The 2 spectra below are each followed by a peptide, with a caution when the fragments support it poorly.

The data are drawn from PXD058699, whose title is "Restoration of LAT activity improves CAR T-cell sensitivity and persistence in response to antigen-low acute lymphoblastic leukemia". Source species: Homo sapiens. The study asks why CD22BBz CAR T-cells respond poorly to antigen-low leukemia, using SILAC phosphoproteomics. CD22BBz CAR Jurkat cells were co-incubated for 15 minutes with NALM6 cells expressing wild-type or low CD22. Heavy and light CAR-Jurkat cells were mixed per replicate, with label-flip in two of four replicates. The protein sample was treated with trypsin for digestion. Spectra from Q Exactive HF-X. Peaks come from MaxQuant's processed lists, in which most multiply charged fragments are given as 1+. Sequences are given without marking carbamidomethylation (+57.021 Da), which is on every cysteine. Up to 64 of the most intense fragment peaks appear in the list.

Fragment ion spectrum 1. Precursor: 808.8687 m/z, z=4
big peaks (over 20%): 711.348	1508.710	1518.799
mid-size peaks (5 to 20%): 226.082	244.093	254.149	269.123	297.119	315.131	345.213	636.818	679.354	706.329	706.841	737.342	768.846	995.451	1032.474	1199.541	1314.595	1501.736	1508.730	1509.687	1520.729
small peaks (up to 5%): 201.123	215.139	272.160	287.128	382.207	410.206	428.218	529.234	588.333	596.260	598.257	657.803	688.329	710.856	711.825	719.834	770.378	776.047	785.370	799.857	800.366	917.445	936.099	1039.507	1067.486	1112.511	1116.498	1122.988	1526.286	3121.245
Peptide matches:
1. ENALSSGTLQEEQRT(ph)PPPGQDTQQFHEK (moderate, 75%)
2. ENALSS(ph)GTLQEEQRTPPPGQDTQQFHEK (very low, 5%)
The peaks do not settle the modification site.
Peak labels, taking the likeliest candidate:
y5	688.329
y7	917.445
y8	1032.474
y11	1314.595
y11^2	657.803
y12^2	706.329
y13	1508.710
y18^2	1116.498
b2	244.093
b3	315.131
b4	428.218
y10-18	1199.541
y18-98^2	1067.486
b2-18	226.082
b3-18	297.119
b4-18	410.206
b11-18	1112.511
int(ALS-18)	254.149
int(ALS)	272.160

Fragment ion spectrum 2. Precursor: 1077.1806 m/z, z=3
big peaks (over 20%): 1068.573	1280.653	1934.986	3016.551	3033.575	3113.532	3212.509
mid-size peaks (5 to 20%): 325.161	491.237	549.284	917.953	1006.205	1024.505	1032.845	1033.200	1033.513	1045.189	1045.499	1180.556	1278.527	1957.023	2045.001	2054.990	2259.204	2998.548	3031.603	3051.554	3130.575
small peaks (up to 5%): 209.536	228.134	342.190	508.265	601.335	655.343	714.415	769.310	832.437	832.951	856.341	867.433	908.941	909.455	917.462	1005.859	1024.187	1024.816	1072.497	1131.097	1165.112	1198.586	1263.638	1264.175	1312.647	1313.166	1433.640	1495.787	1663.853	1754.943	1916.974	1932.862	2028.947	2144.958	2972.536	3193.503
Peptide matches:
1. QGRPS(ph)PTS(ph)PVKPSSPASKPDGPAELPLTDR (moderate, 75%)
2. QGRPS(ph)PT(ph)SPVKPSSPASKPDGPAELPLTDR (very low, 10%)
The peaks do not settle the modification site.
Peak labels, taking the likeliest candidate:
y5	601.335
y6	714.415
y10	1068.573
y12	1280.653
y14	1495.787
y16	1663.853
y16^2	832.437
y19	1934.986
y22	2259.204
y25^2	1312.647
b3	342.190
y12-17	1263.638
y17-17^2	867.433
y19-18	1916.974
b3-17	325.161
b5-98	508.265
b11-17	1278.527
b18-17	1932.862
b19-18	2028.947
b20-17	2144.958
b20-18^2	1072.497